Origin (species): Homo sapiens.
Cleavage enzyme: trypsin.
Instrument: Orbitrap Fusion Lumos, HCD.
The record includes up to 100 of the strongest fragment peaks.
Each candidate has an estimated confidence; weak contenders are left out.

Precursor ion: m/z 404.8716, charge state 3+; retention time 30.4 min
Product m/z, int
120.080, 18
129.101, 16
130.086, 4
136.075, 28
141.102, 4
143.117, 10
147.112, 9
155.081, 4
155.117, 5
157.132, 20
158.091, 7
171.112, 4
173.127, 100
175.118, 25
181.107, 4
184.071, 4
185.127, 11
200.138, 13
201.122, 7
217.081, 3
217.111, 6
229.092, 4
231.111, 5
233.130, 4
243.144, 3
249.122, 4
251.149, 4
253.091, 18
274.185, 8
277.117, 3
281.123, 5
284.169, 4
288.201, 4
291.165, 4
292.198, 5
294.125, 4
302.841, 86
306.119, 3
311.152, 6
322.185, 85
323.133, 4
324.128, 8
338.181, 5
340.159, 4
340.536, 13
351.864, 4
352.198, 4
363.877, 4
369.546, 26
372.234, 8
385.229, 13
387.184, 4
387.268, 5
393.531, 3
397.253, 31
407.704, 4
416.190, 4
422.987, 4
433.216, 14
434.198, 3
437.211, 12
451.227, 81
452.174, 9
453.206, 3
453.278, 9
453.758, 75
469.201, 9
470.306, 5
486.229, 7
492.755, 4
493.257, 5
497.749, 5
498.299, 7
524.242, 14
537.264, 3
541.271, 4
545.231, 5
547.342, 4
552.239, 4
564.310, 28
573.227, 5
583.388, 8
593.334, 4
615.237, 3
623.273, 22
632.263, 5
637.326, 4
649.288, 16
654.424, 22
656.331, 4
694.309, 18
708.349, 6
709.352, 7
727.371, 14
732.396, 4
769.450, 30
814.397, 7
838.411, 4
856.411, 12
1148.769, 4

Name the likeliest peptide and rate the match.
{"NNKEYLEFR": "confident"}

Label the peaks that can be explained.
F immonium = 120.080 | Y immonium = 136.075 | y1-NH3 = 158.091 | y1 = 175.118 | y3-H2O^2+ = 217.111 | b2 = 229.092 | y2 = 322.185 | b3-NH3 = 340.159 | y3-H2O = 433.216 | y3-NH3 = 434.198 | b7-H2O^2+ = 437.211 | y3 = 451.227 | b4-NH3 = 469.201 | b4 = 486.229 | y7^2+ = 492.755 | y8-NH3^2+ = 541.271 | y4 = 564.310 | b5-NH3 = 632.263 | b5 = 649.288 | y5 = 727.371 | y6-H2O = 838.411 | y6 = 856.411

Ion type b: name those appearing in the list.
b2, b4 and b5.

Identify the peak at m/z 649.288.
The peak at m/z 649.288 belongs to b5, i.e. the first 5 residues (NNKEY), charge 1+.

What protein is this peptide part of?
Protein NipSnap homolog 1 (NIPSNAP1, Q9BPW8), residues 144 to 152.

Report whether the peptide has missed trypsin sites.
1 missed, following K3.